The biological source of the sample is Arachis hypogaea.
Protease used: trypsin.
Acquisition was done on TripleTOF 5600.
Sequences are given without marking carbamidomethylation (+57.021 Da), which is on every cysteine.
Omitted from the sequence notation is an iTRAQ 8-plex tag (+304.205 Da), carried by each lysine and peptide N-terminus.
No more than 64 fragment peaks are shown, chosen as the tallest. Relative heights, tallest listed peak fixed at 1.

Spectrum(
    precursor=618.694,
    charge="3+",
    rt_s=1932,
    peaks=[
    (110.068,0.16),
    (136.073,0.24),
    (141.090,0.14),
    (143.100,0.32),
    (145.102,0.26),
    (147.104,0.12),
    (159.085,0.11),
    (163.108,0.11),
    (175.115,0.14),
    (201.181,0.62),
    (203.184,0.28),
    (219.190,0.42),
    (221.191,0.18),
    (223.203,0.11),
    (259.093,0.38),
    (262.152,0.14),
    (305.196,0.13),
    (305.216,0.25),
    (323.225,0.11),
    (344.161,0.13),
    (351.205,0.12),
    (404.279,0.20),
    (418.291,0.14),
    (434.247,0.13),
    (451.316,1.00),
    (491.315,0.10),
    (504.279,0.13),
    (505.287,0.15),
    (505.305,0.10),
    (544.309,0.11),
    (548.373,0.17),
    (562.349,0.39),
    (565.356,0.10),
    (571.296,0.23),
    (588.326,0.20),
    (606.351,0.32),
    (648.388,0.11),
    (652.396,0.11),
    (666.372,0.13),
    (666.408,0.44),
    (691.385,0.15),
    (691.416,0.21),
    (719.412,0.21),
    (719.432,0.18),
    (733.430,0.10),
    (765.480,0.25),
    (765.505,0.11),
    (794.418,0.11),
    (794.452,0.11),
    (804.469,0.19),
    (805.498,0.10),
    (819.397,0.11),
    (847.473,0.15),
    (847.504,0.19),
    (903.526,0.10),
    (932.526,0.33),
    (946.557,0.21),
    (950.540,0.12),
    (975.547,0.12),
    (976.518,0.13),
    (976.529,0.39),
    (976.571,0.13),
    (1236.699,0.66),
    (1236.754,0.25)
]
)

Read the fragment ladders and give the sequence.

The neutral mass calculated from the precursor m/z 618.694 and charge 3+ is 1853.060 Da.

y ions read from the C-terminal end; the starting point is water plus a proton (19.018):
y1 451.316: +432.298 = K(+304.21)
y3 666.408: +215.092 = perhaps N + T, or Q + S (order unknown)
y4 765.480: +99.072 = V
The gap from the last y ion to the whole peptide (MH+) is 1088.59, which corresponds to a gap, not read here

Series: b; read from: N-terminus; start: a proton (1.007):
b1 434.247: +433.240 = E with the terminal +304.21
b2 505.287: +71.040 = A
b3 606.351: +101.064 = T
b4 719.432: +113.081 = L/I
b5 847.473: +128.041 = Q
b6 976.529: +129.056 = E

Between the cleavages of b 976.529 and y 765.480, by the precursor mass: 113.07 = L/I

The steps fix EATLQELV[215.092 Da]K, where a mass stands for residues that they leave open. L = Leu or Ile.

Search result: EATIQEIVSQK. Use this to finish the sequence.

Gap 215.092 -> SQ (215.091)
Peptide mass: 1853.072 Da (calculated).

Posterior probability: 0.99
Assigned peaks: b1 at 434.25; y1 at 451.32; b2 at 505.29; y2-NH3 at 562.35; b3-H2O at 588.33; b3 at 606.35; y3-H2O at 648.39; y3 at 666.41; b4 at 719.43; y4 at 765.48; b5 at 847.47; b6 at 976.53